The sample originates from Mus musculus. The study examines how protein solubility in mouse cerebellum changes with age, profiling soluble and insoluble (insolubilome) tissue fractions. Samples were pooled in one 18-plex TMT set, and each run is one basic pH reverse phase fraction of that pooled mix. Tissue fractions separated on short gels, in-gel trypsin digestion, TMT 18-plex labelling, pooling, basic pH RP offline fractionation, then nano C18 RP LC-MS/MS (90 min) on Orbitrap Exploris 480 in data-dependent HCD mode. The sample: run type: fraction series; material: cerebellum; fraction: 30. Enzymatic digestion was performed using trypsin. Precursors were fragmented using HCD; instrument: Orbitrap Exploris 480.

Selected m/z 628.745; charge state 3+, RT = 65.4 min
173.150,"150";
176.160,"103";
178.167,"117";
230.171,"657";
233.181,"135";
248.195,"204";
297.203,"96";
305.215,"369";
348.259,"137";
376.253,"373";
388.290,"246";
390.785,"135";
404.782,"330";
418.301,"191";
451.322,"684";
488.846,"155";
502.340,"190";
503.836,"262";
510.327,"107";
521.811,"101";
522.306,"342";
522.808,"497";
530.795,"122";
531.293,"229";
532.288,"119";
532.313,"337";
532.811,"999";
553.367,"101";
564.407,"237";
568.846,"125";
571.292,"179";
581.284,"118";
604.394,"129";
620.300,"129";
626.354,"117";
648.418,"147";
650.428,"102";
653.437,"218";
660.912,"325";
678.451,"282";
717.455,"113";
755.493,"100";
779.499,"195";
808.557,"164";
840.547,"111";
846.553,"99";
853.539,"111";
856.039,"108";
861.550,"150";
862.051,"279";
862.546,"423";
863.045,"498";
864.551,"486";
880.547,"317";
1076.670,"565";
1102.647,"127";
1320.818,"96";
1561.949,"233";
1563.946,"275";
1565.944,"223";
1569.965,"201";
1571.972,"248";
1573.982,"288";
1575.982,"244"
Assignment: (tmtpro)-AK(tmtpro)PVTTNLK(tmtpro), probability 0.99
Molecular formula: C67[13C]21H153N15[15N]6O22 | Monoisotopic mass: 1883.2026 Da | Protein: Ribosomal biogenesis factor (Rbis, Q0VG62) | Protein positions: 29-37 | Neutral mass: 1883.213 Da | Order not shown by the fragments: P3-V4
Assigned peaks:
mz,ion
305.215,intact tag
348.259,a(1)
376.253,b(1)
404.782,b(2)^2
451.322,y(1)
553.367,b(5)^2
564.407,y(2)
626.354,int PVTTNL
660.912,b(7)^2
678.451,y(3)
717.455,b(8)^2
779.499,y(4)
808.557,b(2)
880.547,y(5)
1076.670,y(7)
1320.818,b(7)